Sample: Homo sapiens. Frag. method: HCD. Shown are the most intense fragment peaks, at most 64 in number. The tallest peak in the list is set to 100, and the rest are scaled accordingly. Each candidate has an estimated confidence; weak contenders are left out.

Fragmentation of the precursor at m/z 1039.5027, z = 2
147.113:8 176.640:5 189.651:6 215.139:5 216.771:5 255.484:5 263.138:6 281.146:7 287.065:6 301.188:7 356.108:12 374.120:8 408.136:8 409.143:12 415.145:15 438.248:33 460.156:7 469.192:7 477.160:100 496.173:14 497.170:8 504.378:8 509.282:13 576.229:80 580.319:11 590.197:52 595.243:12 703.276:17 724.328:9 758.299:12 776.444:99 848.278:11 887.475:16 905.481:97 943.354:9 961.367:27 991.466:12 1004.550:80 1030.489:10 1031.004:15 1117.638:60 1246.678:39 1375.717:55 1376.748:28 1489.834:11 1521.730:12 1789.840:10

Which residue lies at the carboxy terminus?
Lysine [K].

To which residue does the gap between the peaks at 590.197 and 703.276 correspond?
The distance between the peaks is 113.079, which fits the residue mass of leucine or isoleucine (L/I), 113.084.

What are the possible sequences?
[Acetyl]-DTSEDIEELVEPVAAHGPK
Estimated probability: 0.99
Alternatives: nothing close

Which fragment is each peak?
{"y1": 147.113, "y3": 301.188, "y4": 438.248, "y5": 509.282, "y6": 580.319, "b5": 590.197, "b6": 703.276, "y8": 776.444, "y9-H2O": 887.475, "y9": 905.481, "b8-H2O": 943.354, "b8": 961.367, "y10": 1004.550, "p-H2O²⁺": 1030.489, "p-NH3²⁺": 1031.004, "y11": 1117.638, "y12": 1246.678, "y13": 1375.717}

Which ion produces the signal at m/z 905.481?
The ion observed at m/z 905.481 is y9. It represents the last 9 residues (EPVAAHGPK), charge 1+.

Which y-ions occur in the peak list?
y1, y3, y4, y5, y6, y8, y9, y10, y11, y12 and y13.